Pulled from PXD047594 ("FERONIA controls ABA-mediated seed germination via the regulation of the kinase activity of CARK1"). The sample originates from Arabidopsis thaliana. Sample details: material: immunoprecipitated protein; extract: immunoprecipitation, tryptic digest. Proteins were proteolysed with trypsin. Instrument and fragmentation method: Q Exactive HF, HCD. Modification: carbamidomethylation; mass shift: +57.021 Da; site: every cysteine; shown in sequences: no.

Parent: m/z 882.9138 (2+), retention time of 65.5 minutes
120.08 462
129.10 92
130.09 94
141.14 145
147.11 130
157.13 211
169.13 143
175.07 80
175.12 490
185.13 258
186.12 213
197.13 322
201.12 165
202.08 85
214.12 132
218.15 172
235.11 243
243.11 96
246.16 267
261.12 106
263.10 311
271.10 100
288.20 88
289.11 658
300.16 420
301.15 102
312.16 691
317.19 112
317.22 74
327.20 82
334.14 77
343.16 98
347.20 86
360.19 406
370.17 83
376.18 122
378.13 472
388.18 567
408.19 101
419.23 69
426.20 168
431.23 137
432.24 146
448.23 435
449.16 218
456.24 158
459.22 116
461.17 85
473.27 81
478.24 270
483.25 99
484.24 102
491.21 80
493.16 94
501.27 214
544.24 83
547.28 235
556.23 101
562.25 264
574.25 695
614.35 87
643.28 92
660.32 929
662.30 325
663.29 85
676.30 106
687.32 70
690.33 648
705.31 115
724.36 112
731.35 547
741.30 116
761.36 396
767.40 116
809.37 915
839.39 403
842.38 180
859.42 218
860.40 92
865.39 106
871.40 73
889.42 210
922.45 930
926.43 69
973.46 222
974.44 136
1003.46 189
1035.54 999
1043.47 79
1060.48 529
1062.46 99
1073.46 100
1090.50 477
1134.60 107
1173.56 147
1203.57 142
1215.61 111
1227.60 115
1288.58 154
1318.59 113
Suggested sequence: none found
Measured neutral mass: 1763.813 Da